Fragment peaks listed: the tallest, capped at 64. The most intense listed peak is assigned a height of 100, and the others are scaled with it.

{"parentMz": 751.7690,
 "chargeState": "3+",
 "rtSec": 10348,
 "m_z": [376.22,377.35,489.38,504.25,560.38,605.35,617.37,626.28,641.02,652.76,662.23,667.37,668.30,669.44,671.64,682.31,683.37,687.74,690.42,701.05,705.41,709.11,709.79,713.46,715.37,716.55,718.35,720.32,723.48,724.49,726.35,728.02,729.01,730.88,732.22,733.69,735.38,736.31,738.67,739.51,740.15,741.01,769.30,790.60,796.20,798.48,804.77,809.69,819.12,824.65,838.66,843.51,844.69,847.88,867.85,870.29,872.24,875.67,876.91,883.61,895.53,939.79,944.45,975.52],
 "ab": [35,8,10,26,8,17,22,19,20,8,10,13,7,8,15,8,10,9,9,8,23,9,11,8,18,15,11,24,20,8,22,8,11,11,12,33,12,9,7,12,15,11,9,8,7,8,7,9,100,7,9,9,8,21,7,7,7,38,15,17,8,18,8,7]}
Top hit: [TMT6plex]-TLLVDGFYAAEQVLQK[TMT6plex] (confidence 90%)
PTMs: a TMT 6/10/11-plex tag on the N-terminus and a TMT 6/10/11-plex tag on K16; Bond coverage: 9 of 15; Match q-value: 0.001; Source protein: Trimethyllysine dioxygenase, mitochondrial (TMLHE, Q9NVH6); Location: 269-284; Residues the ladder does not order: T1-G6, Y8-A9
Ions assigned:
376.22 → y1
377.35 → y1 isotope
504.25 → y2
605.35 → b9^2
617.37 → y3
641.02 → b10^2
705.41 → b11^2
713.46 → y10^2
769.30 → b12^2
819.12 → b13^2
875.67 → b14^2
939.79 → b15^2
975.52 → b7

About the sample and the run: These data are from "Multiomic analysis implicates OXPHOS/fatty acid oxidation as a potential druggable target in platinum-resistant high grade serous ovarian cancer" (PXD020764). The sample was obtained from Homo sapiens. The sample: material: cells; health: high grade serous ovarian cancer; extract: acetyl-lysine peptide enrichment (acetylome); multiplexed conditions: cell line pairs (platinum-sensitive and resistant), carboplatin 8 h, 24 h or vehicle, plus bridge channel. Digestion was done with trypsin. Instrument and fragmentation method: Orbitrap Fusion, CID. The fragment scans are low resolution (about ±0.5 m/z).